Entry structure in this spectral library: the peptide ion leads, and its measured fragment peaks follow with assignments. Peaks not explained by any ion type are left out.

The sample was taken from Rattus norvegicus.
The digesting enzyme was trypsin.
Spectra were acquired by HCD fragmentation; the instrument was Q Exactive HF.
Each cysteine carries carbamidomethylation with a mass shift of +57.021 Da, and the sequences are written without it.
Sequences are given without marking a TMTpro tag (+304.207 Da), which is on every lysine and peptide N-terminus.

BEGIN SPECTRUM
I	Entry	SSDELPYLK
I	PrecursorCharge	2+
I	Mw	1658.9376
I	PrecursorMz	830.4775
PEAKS
136.076=15 Y immonium
305.215=75 cleaved tag
364.251=7 a1
374.208=7 LPY internal
392.247=20 b1
451.320=100 y1
479.279=7 b2
564.404=34 y2
594.306=67 b3
695.354=23 a4
723.349=94 b4
727.468=9 y3
808.438=23 a5
824.521=67 y4
836.433=65 b5
933.484=6 b6
937.604=6 y5
1068.551=6 a7
1096.548=12 b7
END SPECTRUM
Confidence: very high, 99%

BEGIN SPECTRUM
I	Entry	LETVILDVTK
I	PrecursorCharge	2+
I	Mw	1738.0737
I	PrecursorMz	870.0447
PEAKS
305.214=59 cleaved tag
390.303=27 a1
418.298=57 b1
451.320=100 y1
547.341=32 b2
552.368=24 y2
630.377=7 b3-H2O
648.389=36 b3
651.436=17 y3
719.462=12 a4
747.457=36 b4
766.463=10 y4
860.542=20 b5
974.626=7 y6-H2O
1088.651=9 b7
END SPECTRUM
Confidence: very high, 99%

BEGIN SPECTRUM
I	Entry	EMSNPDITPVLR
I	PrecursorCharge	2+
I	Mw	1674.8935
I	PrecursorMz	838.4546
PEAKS
158.093=9 y1-NH3
169.134=16 PV-CO internal
175.119=52 y1
197.129=18 PV internal
213.087=19 PD internal
271.177=15 y2-NH3
288.203=6 y2
298.176=9 TPV internal
305.215=13 cleaved tag
310.213=9 PVL internal
326.171=7 PDI internal
406.262=17 a1
411.260=5 ITPV internal
427.219=7 PDIT internal
434.257=42 b1
467.298=27 y4-NH3
484.324=31 y4
537.303=4 a2
565.298=15 b2
568.345=5 y5-NH3
585.372=13 y5
624.335=4 a3
634.319=5 b3-H2O
652.330=13 b3
680.446=4 y6-H2O
698.456=100 y6
738.378=6 a4
766.373=41 b4
796.458=6 y7-NH3
910.536=25 y8
978.453=30 b6
1007.553=6 y9-NH3
1024.580=6 y9
1091.536=5 b7
1111.612=9 y10
1192.584=4 b8
1242.652=17 y11
END SPECTRUM
Confidence: very high, 99%

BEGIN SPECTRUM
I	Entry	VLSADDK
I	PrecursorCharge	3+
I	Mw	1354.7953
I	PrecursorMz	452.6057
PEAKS
141.066=7 SA-H2O internal
159.076=15 SA internal
183.113=4 LS-H2O internal
187.071=6 AD internal
201.124=2 LS internal
203.066=6 DD-CO internal
226.163=2 y1++
231.061=3 DD internal
274.103=3 SAD internal
305.214=39 cleaved tag
376.288=31 a1
404.282=100 b1
489.372=4 a2
517.367=36 b2
548.336=2 y2-H2O
566.347=21 y2
576.404=5 a3
586.388=38 b3-H2O
604.399=20 b3
647.440=1 a4
657.426=2 b4-H2O
663.363=4 y3-H2O
675.436=2 b4
681.373=10 y3
752.412=1 y4
END SPECTRUM
Confidence: very high, 99%

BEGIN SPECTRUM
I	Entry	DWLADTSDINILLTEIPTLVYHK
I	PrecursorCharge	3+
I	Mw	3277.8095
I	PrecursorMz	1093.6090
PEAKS
136.076=22 Y immonium
159.092=14 W immonium
305.214=34 cleaved tag
312.191=11 IPT internal
420.241=21 b1
451.319=100 y1
588.378=32 y2
606.320=20 b2
719.404=38 b3
751.441=31 y3
790.440=37 b4
905.465=23 b5
1161.691=27 y7
1208.574=49 b8
1435.693=13 b10
END SPECTRUM
Confidence: very high, 99%